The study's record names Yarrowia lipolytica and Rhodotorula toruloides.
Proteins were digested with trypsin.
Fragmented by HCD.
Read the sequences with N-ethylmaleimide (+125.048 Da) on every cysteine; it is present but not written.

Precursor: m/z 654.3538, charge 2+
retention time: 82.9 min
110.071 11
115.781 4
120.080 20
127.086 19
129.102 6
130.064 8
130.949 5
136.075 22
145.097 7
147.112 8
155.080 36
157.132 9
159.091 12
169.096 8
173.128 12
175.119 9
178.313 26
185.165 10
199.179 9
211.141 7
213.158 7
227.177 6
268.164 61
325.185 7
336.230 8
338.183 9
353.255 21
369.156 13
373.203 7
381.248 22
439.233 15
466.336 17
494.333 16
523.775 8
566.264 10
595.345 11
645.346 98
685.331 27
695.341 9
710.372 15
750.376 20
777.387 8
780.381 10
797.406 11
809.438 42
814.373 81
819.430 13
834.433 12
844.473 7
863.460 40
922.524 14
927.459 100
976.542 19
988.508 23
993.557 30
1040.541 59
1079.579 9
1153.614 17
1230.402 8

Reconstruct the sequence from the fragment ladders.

Precursor neutral mass is 1306.693 Da (m/z 654.3538, charge state 2+).

y series, read from the C-terminus, starting from water plus a proton (19.018):
y1 175.119: +156.101 = R
y2 338.183: +163.064 = Y
y3 439.233: +101.050 = T
y5 685.331: +246.098 = possibly M(+15.99) + V (order not shown)
y6 814.373: +129.042 = E
y7 927.459: +113.086 = L/I
y8 1040.541: +113.082 = L/I
y9 1153.614: +113.073 = L/I
From the last y ion to the whole peptide (MH+): 154.09 = possibly G + P (order not shown)

The b ladder begins at 1.007 (a proton) and is read from the N-terminus:
b2 155.080: +154.073 = possibly G + P (order not shown)
b3 268.164: +113.084 = L/I
b4 381.248: +113.084 = L/I
b5 494.333: +113.085 = L/I

The steps fix [gap 154.073]LLLE[gap 246.098]TYR, where a mass stands for residues that they leave open. Any L could be I.

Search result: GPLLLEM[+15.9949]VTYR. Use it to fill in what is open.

154.073 Da is GP, whose residues add up to 154.074.
246.098 Da is M[+15.9949]V, whose residues add up to 246.104.
Its calculated mass is 1306.696 Da, and the precursor gives 1306.693.

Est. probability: 99%
Fragment matches:
y7	927.459
precursor-H2O++	645.346
y6	814.373
b3	268.164
y8	1040.541
y7-CH4SO	863.460
b2	155.080
y5	685.331
b4	381.248
Imm-Y	136.075
a4	353.255
y6-CH4SO	750.376
a2	127.086
y8-CH4SO	976.542
y9	1153.614
a5	466.336
b5	494.333
y3	439.233
y2	338.183
y1	175.119
int(PL)	211.141